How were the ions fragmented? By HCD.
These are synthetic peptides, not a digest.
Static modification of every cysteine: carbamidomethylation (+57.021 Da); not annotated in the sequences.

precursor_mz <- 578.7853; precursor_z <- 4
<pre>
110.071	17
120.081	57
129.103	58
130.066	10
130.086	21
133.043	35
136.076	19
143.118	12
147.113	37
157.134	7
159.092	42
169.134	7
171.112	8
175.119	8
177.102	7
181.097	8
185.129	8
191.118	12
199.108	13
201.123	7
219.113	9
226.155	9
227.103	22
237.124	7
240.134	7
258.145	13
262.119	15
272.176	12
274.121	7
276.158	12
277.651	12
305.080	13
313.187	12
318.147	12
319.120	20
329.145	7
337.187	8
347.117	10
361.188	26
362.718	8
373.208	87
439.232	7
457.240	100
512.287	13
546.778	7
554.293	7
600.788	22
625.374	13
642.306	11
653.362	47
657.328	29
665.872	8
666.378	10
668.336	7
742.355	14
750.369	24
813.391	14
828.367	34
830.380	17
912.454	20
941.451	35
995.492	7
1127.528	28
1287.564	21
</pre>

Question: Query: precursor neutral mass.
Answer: It is 2311.112 Da, since (m/z − 1.00728) × 4 gives that value.

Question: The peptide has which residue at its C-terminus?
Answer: Lysine (K)

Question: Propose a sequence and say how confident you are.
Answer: {"KPSSGPVCWLCLREPGDPEK": "confident, 99%"}

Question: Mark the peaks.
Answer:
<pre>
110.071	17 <?>
120.081	57 <?>
129.103	58 <y1-H2O>
130.066	10 <y2-NH3^2>
130.086	21 <y1-NH3>
133.043	35 <imm. C(cam)>
136.076	19 <?>
143.118	12 <?>
147.113	37 <y1>
157.134	7 <?>
159.092	42 <imm. W>
169.134	7 <?>
171.112	8 <?>
175.119	8 <?>
177.102	7 <?>
181.097	8 <?>
185.129	8 <?>
191.118	12 <?>
199.108	13 <int EP-CO>
201.123	7 <?>
219.113	9 <?>
226.155	9 <b2>
227.103	22 <int EP>
237.124	7 <?>
240.134	7 <?>
258.145	13 <y2-H2O>
262.119	15 <?>
272.176	12 <?>
274.121	7 <int LC>
276.158	12 <y2>
277.651	12 <b6^2>
305.080	13 <?>
313.187	12 <b3>
318.147	12 <?>
319.120	20 <int CW-CO>
329.145	7 <int PSSG>
337.187	8 <?>
347.117	10 <int CW>
361.188	26 <?>
362.718	8 <?>
373.208	87 <y3>
439.232	7 <b5-H2O>
457.240	100 <b5>
512.287	13 <?>
546.778	7 <?>
554.293	7 <b6>
600.788	22 <y10^2>
625.374	13 <?>
642.306	11 <y6>
653.362	47 <b7>
657.328	29 <y11^2>
665.872	8 <?>
666.378	10 <?>
668.336	7 <?>
742.355	14 <?>
750.369	24 <y12^2>
813.391	14 <b8>
828.367	34 <?>
830.380	17 <y13^2>
912.454	20 <?>
941.451	35 <?>
995.492	7 <?>
1127.528	28 <?>
1287.564	21 <?>
</pre>

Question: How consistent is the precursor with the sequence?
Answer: Expected m/z 578.7845; deviation +1.4 ppm.

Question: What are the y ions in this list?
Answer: y1, y2, y3, y6, y10, y11, y12 and y13.

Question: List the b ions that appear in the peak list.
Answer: b2, b3, b5, b6, b7 and b8.

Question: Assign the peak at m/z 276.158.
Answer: The ion at m/z 276.158 is y2, corresponding to the last 2 residues (EK), charge 1+.